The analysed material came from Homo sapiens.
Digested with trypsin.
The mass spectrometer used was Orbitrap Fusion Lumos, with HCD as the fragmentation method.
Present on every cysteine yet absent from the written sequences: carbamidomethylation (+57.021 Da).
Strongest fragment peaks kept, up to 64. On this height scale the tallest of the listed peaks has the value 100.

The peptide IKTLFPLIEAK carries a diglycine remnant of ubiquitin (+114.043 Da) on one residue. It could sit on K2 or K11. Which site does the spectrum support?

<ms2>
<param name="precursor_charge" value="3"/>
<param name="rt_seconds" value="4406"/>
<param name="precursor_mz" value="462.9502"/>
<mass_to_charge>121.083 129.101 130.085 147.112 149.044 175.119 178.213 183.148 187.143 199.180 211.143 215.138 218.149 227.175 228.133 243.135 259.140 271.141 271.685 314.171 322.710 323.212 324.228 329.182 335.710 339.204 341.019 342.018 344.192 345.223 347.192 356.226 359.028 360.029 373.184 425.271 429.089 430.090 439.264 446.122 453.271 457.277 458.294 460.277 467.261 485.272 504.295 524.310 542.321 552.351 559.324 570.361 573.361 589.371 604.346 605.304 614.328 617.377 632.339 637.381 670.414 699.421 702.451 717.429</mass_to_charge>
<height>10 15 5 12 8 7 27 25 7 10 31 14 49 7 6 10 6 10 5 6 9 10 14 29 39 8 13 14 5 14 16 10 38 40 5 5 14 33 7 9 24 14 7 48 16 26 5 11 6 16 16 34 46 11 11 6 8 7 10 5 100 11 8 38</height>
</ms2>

The ions y2 at 218.149, y4 at 460.277 and y6 at 670.414 fit K2 and not K11. The site is K2, and the peptide is written IK[GG]TLFPLIEAK.

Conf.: high
Annotation: y1-18 (129.101) | y1-17 (130.085) | y1 (147.112) | internal-PL-28 (183.148) | internal-TL-28 (187.143) | internal-LI-28 (199.180) | internal-PL (211.143) | internal-TL (215.138) | y2 (218.149) | internal-LI (227.175) | internal-IE (243.135) | internal-IEA (314.171) | internal-PLI (324.228) | y3-18 (329.182) | y6^2 (335.710) | b2-17 (339.204) | internal-K[GG]T (344.192) | y3 (347.192) | b2 (356.226) | b3-18 (439.264) | internal-PLIE (453.271) | b3 (457.277) | y4 (460.277) | internal-PLIEA (524.310) | b4-18 (552.351) | b4 (570.361) | y5 (573.361) | internal-K[GG]TLF (604.346) | y10^2 (637.381) | y6 (670.414) | b5-18 (699.421) | b5 (717.429)